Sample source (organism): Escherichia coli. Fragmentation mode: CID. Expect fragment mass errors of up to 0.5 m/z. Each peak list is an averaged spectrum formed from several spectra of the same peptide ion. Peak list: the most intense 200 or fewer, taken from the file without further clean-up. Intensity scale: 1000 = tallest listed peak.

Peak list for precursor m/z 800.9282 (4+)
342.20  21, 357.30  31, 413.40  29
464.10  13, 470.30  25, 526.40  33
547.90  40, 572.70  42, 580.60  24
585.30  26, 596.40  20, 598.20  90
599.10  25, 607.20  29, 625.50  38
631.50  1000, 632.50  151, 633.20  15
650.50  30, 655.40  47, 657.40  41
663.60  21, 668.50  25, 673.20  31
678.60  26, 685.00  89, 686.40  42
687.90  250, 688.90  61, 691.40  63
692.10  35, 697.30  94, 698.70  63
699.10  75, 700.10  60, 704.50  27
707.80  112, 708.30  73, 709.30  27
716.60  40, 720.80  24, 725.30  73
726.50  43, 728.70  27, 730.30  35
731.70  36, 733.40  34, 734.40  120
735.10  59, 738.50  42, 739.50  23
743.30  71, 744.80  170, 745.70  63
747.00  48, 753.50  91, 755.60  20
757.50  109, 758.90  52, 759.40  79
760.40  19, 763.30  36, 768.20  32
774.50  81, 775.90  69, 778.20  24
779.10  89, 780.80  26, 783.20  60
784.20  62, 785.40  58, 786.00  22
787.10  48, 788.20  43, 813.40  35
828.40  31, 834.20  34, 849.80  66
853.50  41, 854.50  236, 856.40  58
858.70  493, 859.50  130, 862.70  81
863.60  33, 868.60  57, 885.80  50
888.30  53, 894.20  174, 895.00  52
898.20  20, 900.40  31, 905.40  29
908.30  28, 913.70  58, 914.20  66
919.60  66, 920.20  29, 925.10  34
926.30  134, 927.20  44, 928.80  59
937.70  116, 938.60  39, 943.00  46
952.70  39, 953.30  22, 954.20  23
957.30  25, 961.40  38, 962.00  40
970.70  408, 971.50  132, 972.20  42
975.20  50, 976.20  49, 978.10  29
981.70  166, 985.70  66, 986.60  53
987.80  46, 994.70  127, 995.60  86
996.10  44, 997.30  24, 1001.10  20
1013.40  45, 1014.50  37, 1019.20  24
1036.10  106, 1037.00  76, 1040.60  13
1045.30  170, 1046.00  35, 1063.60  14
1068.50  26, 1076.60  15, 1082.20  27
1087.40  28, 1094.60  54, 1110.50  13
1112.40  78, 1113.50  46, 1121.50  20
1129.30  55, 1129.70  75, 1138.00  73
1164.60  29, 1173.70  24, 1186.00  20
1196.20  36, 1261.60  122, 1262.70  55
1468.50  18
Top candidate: IQDAGLSQISVTNSAINNLPPDVDLVITHR
Certainty: almost certain
Modified residues: none | Calculated monoisotopic mass: 3199.6837 Da | Intensity explained: 41% | Protein: PTS system mannitol-specific EIICBA component (mtlA, P00550) | Location: 402-431 | Taxon: Escherichia coli | Stretches of unproven order: I1-L6, I16-N17, P21-R30
Fragment matches:
598.20,b6+
599.10,b6+ M+1
631.50,y11++
685.00,b7+
687.90,y12++
697.30,y19+++
707.80,b14++
734.40,b15-H2O++
744.80,y13++
813.40,b8+
858.70,y15++
894.20,y16++
926.30,b9+
927.20,b9+ M+1
937.70,y17++
970.70,b19++
994.70,y18++
1013.40,b10+
1014.50,b10+ M+1
1036.10,y19-H2O++
1045.30,y19++
1112.40,b11+
1113.50,b11+ M+1
1164.60,y10+
1261.60,y11+
1262.70,y11+ M+1